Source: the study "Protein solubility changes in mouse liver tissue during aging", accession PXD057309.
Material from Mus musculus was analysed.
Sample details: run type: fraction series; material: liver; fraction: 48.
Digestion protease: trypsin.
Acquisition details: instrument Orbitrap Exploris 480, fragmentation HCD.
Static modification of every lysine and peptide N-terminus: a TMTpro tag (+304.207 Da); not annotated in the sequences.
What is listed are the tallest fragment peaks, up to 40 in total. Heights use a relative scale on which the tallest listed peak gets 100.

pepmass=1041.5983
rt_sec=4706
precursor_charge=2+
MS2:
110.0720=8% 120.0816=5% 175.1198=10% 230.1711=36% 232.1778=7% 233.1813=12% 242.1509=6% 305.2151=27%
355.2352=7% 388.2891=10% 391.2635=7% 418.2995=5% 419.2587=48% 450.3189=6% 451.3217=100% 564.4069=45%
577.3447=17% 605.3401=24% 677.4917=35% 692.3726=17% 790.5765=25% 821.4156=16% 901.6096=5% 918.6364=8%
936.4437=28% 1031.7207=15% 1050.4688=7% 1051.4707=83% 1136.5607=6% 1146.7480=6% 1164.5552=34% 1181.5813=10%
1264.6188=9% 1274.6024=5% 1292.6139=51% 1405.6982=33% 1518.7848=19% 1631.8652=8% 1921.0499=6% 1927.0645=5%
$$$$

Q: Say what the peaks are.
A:
* 451.3217 = y1
* 564.4069 = y2
* 677.4917 = y3
* 790.5765 = y4
* 918.6364 = y5
* 1031.7207 = y6
* 1146.7480 = y7
* 419.2587 = b1
* 605.3401 = b2
* 692.3726 = b3
* 821.4156 = b4
* 936.4437 = b5
* 1051.4707 = b6
* 1164.5552 = b7
* 1292.6139 = b8
* 1405.6982 = b9
* 1518.7848 = b10
* 1631.8652 = b11
* 901.6096 = y5-NH3
* 1274.6024 = b8-H2O
* 391.2635 = a1
* 577.3447 = a2
* 1136.5607 = a7
* 1264.6188 = a8
* 242.1509 = int LQ
* 355.2352 = int LQL
* 305.2151 = cleaved tag

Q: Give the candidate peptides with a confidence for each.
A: NWSEDDLQLLIK - 99%